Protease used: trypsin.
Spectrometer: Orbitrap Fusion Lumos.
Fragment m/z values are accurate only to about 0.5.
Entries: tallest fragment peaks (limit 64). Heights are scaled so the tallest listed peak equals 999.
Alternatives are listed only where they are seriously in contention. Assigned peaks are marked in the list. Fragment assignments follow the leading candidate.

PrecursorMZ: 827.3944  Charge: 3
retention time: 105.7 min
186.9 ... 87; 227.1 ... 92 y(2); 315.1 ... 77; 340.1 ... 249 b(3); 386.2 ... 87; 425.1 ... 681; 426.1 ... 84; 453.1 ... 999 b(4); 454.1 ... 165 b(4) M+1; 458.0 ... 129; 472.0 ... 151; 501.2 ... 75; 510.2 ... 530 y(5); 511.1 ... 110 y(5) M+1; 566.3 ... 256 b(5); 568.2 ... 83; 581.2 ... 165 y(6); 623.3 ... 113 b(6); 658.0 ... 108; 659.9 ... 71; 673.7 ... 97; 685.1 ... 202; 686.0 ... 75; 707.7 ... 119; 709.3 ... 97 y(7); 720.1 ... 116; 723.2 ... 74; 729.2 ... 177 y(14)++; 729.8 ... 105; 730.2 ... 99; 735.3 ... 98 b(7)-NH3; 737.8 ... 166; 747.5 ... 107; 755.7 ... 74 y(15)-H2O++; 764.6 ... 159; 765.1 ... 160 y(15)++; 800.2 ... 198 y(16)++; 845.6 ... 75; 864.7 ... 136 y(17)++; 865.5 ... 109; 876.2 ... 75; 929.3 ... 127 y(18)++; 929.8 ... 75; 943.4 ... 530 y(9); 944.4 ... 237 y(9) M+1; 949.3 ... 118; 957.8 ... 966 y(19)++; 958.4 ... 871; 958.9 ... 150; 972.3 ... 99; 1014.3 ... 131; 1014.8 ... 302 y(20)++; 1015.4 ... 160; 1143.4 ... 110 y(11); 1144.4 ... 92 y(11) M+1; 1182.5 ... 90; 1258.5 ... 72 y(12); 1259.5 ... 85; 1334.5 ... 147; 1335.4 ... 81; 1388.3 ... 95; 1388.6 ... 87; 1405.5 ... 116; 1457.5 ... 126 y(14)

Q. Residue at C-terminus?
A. The residue is alanine (A).

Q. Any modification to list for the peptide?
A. Yes, the following: cyclisation to pyroglutamate on the N-terminus.

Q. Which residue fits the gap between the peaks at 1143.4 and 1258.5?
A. The interval measures 115.1 and matches aspartate (D), residue mass 115.0.

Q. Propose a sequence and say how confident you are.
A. [-17.0265]-QLDLLGEEAAAQDAEPHKAPGEHA
Chance of being right: 0.99

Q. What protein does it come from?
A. ATPase (H16_A2973, Q0K7H2), residues 83 to 106.

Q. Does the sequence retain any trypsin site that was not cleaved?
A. 1 skipped, after K18.

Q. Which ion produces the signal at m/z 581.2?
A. The ion observed at m/z 581.2 is y(6). It represents the last 6 residues (APGEHA), charge 1+.